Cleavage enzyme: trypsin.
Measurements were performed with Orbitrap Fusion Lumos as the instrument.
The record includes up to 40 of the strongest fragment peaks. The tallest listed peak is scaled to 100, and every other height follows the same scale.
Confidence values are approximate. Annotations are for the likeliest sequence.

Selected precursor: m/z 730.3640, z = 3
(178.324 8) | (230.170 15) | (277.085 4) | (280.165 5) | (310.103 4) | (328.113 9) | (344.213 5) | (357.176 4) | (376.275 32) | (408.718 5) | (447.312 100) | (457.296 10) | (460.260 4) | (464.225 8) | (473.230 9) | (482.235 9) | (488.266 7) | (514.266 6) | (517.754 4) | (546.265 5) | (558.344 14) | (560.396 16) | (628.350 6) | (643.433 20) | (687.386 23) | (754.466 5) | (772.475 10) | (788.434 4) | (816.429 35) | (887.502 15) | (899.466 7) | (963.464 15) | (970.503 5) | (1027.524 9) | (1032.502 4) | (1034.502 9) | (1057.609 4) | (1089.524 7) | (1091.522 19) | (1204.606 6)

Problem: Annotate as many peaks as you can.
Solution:
376.275 y1
447.312 y2
560.396 y3
344.213 b1
457.296 b2
558.344 b3
687.386 b4
816.429 b5
963.464 b6
1034.502 b7
1091.522 b8
1204.606 b9
643.433 y4-H3PO4
772.475 y5-H3PO4
887.502 y6-H3PO4
1057.609 y8-H3PO4
899.466 b6-CH4SO
970.503 b7-CH4SO
1027.524 b8-CH4SO
788.434 a5
277.085 EM[Oxidation] internal
357.176 AGLD internal
230.170 cleaved tag

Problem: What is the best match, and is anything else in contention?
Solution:
  [TMT6plex]-NLTEEM[Oxidation]AGLDET[Phospho]IAK[TMT6plex]: near certain, 99%

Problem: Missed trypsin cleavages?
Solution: None present.